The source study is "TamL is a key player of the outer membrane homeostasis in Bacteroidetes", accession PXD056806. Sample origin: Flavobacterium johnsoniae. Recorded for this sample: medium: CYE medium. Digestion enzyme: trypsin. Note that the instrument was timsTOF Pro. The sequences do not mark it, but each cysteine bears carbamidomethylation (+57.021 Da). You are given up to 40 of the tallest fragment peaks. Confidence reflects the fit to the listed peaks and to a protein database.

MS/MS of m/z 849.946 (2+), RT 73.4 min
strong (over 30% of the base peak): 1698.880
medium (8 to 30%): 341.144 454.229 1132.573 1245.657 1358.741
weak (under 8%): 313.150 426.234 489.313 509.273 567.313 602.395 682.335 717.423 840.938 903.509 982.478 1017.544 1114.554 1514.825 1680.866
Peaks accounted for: a4+ at 313.150, b4+ at 341.144, a5+ at 426.234, b5+ at 454.229, y4+ at 489.313, y8++ at 509.273, b6+ at 567.313, y5+ at 602.395, b7+ at 682.335, y6+ at 717.423, precursor-H2O++ at 840.938, y7+ at 903.509, y8+ at 1017.544, y9-H2O+ at 1114.554, y9+ at 1132.573, y10+ at 1245.657, y11+ at 1358.741, y13+ at 1514.825, precursor+ at 1698.880
Interpretation: SN[Ammonia-loss]GVILDNWDLSVKR - likely, 75%